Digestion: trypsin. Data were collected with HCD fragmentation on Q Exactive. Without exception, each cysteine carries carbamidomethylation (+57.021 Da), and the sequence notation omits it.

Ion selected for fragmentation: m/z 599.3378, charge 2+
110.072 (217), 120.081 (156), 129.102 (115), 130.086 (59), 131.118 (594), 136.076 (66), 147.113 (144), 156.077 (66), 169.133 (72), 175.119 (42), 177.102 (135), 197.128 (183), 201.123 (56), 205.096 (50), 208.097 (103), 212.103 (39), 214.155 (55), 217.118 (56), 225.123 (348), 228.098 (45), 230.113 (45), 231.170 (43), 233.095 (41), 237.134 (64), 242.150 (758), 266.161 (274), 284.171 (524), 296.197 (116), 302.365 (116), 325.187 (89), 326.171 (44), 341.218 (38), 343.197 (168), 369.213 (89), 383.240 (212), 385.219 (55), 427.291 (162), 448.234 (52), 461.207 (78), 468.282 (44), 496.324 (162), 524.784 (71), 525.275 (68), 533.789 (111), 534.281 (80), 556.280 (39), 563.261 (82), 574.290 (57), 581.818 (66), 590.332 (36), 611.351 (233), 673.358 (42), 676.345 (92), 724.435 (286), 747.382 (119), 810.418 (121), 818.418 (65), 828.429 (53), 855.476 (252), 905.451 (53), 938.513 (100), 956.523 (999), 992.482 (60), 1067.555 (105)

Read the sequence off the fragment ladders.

Precursor m/z 599.3378, charge 2+, neutral mass 1196.661 Da.

Series: y; read from: C-terminus; start: water plus a proton (19.018):
y1 147.113: +128.095 = K
y2 284.171: +137.058 = H
y3 383.240: +99.069 = V
y4 496.324: +113.084 = L/I
y5 611.351: +115.027 = D
y6 724.435: +113.084 = L/I
y7 855.476: +131.041 = M
y8 956.523: +101.047 = T
Subtracting the last y ion from MH+: 241.15 = a gap that may be L/I + Q (this step gives no order)

b-ion series, N-terminus onward, starting at 1.007 (a proton):
b2 242.150: +241.143 = a gap that may be L/I + Q (this step gives no order)
b3 343.197: +101.047 = T

That gives <241.143>TMLDLVHK; these steps do not settle the rest. I and L are not distinguished.

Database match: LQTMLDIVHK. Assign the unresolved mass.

The gap of 241.143 is LQ, calculated 241.143.
Whole peptide: calculated 1196.659 Da, measured 1196.661.

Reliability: 99%
Assignments: 147.113 y1, 284.171 y2, 383.240 y3, 496.324 y4, 611.351 y5, 724.435 y6, 855.476 y7, 956.523 y8, 242.150 b2, 343.197 b3, 129.102 y1-H2O, 130.086 y1-NH3, 266.161 y2-H2O, 938.513 y8-H2O, 1067.555 y9-NH3, 533.789 y9-H2O^2+, 534.281 y9-NH3^2+, 225.123 b2-NH3, 325.187 b3-H2O, 326.171 b3-NH3, 214.155 a2, 590.332 precursor-H2O^2+, 212.103 QT-H2O internal, 230.113 QT internal, 233.095 TM internal, 237.134 VH internal, 461.207 TMLD internal, 110.072 imm. H